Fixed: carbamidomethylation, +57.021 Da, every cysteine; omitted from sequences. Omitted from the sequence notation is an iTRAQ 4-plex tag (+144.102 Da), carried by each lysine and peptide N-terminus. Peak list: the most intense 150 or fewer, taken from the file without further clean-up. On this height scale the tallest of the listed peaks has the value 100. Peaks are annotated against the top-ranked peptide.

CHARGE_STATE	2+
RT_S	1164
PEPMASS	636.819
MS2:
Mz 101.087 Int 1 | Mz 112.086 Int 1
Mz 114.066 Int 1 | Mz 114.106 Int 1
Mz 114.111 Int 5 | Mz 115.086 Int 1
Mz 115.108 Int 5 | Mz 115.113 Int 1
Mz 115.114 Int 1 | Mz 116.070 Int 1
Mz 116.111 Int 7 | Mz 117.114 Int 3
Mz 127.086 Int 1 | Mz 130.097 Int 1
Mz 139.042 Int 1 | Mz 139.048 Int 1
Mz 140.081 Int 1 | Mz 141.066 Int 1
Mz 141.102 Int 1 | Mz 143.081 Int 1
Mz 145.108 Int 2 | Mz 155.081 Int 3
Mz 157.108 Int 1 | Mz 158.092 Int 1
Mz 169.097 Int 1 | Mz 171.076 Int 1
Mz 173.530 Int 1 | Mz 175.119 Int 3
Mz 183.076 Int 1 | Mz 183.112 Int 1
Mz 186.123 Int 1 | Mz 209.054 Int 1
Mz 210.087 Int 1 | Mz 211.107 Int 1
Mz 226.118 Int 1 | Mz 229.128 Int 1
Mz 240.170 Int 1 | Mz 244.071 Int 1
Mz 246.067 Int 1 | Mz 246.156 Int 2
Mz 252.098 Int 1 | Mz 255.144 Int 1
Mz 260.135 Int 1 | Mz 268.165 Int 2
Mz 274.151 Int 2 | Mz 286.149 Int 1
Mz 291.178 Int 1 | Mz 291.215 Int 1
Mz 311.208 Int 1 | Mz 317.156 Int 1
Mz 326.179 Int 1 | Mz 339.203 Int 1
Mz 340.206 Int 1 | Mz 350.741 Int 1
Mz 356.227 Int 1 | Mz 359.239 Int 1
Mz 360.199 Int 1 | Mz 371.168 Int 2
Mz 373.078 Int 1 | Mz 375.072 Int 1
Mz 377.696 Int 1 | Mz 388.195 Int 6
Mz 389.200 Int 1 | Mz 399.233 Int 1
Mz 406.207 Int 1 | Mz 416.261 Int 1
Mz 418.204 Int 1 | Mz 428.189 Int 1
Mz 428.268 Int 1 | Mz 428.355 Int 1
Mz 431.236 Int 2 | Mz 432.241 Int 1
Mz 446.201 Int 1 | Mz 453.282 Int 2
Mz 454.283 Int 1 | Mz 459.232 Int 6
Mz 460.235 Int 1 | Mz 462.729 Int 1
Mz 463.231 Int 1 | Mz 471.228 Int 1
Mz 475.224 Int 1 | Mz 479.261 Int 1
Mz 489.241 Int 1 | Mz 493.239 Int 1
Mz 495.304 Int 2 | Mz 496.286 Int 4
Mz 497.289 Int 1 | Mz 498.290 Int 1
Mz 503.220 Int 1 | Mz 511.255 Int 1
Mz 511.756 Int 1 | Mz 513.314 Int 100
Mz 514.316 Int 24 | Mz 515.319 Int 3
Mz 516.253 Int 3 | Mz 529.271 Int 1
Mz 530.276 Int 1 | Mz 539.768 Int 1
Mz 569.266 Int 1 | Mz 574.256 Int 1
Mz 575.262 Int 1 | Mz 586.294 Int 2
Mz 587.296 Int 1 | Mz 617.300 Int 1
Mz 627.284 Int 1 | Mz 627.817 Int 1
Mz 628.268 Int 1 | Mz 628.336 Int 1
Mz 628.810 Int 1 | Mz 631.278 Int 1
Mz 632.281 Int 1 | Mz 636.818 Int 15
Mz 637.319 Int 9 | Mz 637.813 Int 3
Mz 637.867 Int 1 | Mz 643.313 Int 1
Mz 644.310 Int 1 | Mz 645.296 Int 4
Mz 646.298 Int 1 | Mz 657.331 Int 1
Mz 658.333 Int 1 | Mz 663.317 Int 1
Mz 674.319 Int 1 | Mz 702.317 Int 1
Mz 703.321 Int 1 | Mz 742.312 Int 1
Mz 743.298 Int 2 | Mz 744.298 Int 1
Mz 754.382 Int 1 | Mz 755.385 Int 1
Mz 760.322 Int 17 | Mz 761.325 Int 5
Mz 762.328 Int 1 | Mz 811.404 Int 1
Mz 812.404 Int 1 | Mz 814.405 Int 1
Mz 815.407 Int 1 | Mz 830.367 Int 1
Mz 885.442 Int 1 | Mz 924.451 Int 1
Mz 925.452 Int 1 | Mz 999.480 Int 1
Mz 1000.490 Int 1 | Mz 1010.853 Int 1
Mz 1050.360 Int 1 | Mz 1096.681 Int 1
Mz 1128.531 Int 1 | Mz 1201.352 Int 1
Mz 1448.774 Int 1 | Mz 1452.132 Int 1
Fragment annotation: 112.086 -> Imm-R-NH3, 114.106 -> reporter, 114.111 -> reporter, 115.108 -> reporter, 115.113 -> reporter, 115.114 -> reporter, 116.111 -> reporter, 117.114 -> reporter, 127.086 -> internal PG-CO, 145.108 -> whole tag, 155.081 -> internal PG, 157.108 -> y1-H2O+, 158.092 -> y1-NH3+, 175.119 -> y1+, 229.128 -> y2-NH3+, 246.156 -> y2+, 268.165 -> internal PGL, 274.151 -> b1+, 339.203 -> internal PGLA, 340.206 -> internal PGLA isotope, 359.239 -> y3+, 360.199 -> a2+, 371.168 -> b2-NH3+, 388.195 -> b2+, 389.200 -> b2+ isotope, 399.233 -> y4-NH3+, 416.261 -> y4+, 431.236 -> a3+, 432.241 -> a3+ isotope, 459.232 -> b3+, 460.235 -> b3+ isotope, 496.286 -> y5-NH3+, 497.289 -> y5-NH3+ isotope, 498.290 -> y5-NH3+ 2nd isotope, 513.314 -> y5+, 514.316 -> y5+ isotope, 515.319 -> y5+ 2nd isotope, 516.253 -> b4+, 617.300 -> a5+, 627.284 -> b5-H2O+, 627.817 -> parent-H2O++, 628.268 -> b5-NH3+, 628.336 -> y6+, 636.818 -> parent++, 637.319 -> parent++ isotope, 645.296 -> b5+, 646.298 -> b5+ isotope, 742.312 -> b6-H2O+, 743.298 -> b6-NH3+, 744.298 -> b6-NH3+ isotope, 760.322 -> b6+, 761.325 -> b6+ isotope, 762.328 -> b6+ 2nd isotope, 814.405 -> y8+, 815.407 -> y8+ isotope, 885.442 -> y9+, 999.480 -> y10+, 1000.490 -> y10+ isotope
ID: ENAGEDPGLAR [99%]
Modified residues: only the fixed ones | Calculated mass: 1271.6228 Da | Share of listed intensity explained: 84% | Bond coverage: 10 of 10 | Protein: Dermcidin (DCD, P81605) | Residues: 43-53 | Measured neutral mass: 1271.623 Da | Stretches of unproven order: none

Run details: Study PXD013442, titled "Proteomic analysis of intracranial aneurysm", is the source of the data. Taxonomy: Homo sapiens. Pooled tissue disrupted in liquid nitrogen, lysed in 0.5% SDS/100 mM TEAB, BCA assay; serum pooled and depleted with MARS-14 column; iTRAQ labelling; LC-MS/MS on LTQ Orbitrap. Recorded for this sample: material: brain vessel tissue; groups in itraq mix: control and three intracranial aneurysm subgroups (pooled). Digestion protease: trypsin. Acquired on LTQ Orbitrap with HCD.